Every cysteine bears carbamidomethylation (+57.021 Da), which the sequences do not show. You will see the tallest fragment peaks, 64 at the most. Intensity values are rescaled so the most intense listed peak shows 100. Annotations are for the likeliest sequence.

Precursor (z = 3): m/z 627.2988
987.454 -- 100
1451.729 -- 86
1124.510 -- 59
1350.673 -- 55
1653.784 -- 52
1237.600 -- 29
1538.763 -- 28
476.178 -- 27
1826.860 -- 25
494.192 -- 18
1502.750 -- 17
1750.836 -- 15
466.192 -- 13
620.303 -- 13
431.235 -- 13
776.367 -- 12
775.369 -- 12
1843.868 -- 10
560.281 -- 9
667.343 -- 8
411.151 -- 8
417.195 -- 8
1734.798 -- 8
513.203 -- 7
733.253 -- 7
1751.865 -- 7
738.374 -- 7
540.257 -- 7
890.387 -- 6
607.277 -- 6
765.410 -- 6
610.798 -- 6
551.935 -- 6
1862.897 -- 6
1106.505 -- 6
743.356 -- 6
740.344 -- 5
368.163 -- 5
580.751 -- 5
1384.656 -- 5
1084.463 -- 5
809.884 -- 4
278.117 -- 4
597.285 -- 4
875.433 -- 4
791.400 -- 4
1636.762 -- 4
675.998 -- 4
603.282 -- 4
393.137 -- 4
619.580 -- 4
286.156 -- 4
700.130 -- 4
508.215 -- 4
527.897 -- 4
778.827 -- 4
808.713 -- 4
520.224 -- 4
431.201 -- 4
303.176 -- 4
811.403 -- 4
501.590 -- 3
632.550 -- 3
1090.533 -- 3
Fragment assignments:
mz,ion
303.176,y3 +GAR
431.235,y4 +Q
560.281,y5 +E
775.369,y8 +GGT
890.387,y9 +N[Deamidated]
987.454,y10 +P
1124.510,y11 +H
1237.600,y12 +L
1350.673,y13 +I
1451.729,y14 +T
1538.763,y15 +S
1653.784,y16 +N[Deamidated]
551.935,y16+++
1750.836,y17 +P
286.156,y3-NH3
1106.505,y11-H2O
610.798,y12-NH3++
1636.762,y16-NH3
411.151,b4-H2O
738.374,b7-H2O
875.433,b8-H2O
417.195,N[Deamidated]STI internal
ID: EPN[Deamidated]STILHPN[Deamidated]GGTEQGAR
Reliability: 90%
Alternatives: nothing close
Modified residues: deamidation on N3 and deamidation on N10
Molecular formula: C77H122N24O31
Protein match: Plasma membrane ascorbate-dependent reductase CYBRD1 (CYBRD1, Q53TN4)
Taxon: Homo sapiens
Observed mass: 1878.875 Da

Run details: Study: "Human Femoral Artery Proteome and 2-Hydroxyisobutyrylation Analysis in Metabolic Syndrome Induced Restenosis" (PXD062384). The sample under study is from Homo sapiens. Proteolysis was carried out with trypsin. Instrument of acquisition: timsTOF Pro. These are deconvoluted peaks, so an ion of higher charge, the precursor included, can appear at its 1+ m/z.